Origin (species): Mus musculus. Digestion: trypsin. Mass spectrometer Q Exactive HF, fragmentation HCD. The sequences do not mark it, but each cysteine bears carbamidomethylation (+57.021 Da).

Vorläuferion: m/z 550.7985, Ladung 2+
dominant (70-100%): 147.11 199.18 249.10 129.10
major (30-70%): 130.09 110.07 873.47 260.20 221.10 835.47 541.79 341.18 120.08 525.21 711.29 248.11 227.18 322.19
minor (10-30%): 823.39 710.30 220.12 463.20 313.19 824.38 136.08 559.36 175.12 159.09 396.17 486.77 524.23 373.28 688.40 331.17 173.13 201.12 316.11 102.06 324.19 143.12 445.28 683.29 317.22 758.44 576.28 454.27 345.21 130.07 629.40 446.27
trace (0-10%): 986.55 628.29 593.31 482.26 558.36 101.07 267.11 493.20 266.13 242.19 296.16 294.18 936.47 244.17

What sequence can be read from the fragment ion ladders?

Neutral precursor mass: 1099.582 Da, from m/z 550.7985 at charge 2+.

Here is the y series, read from the C-terminus and starting from water plus a proton (19.018):
y1 147.11: +128.09 = K
y2 260.20: +113.09 = L/I
y3 373.28: +113.08 = L/I
y4 559.36: +186.08 = W
y5 688.40: +129.04 = E
y6 835.47: +147.07 = F
From the final y ion to the full peptide (MH+): 265.12 = perhaps H + Q (order unknown)

From these steps alone: <265.12>FEWLLK. L is written for L/I.

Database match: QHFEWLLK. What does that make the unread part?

265.12: QH, 265.117 by calculation
The peptide's calculated mass is 1099.581 Da.

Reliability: 0.99
Peak assignments: {"147.11": "y1", "260.20": "y2", "373.28": "y3", "559.36": "y4", "688.40": "y5", "835.47": "y6", "486.77": "y7 2+", "266.13": "b2", "129.10": "y1-H2O", "130.09": "y1-NH3", "242.19": "y2-H2O", "248.11": "b2-H2O", "249.10": "b2-NH3", "396.17": "b3-NH3", "524.23": "b4-H2O", "525.21": "b4-NH3", "710.30": "b5-H2O", "711.29": "b5-NH3", "823.39": "b6-H2O", "824.38": "b6-NH3", "936.47": "b7-H2O", "101.07": "a1", "541.79": "precursor-H2O 2+", "463.20": "int(FEW)", "576.28": "int(FEWL)", "102.06": "imm. E", "110.07": "imm. H", "120.08": "imm. F", "159.09": "imm. W"}
Probable second peptide in the scan: LLDEAIQAVK [z=2] - b2 227.18, y3 317.22, y4 445.28, y5 558.36, y6 629.40, y7 758.44, y8 873.47, y9 986.55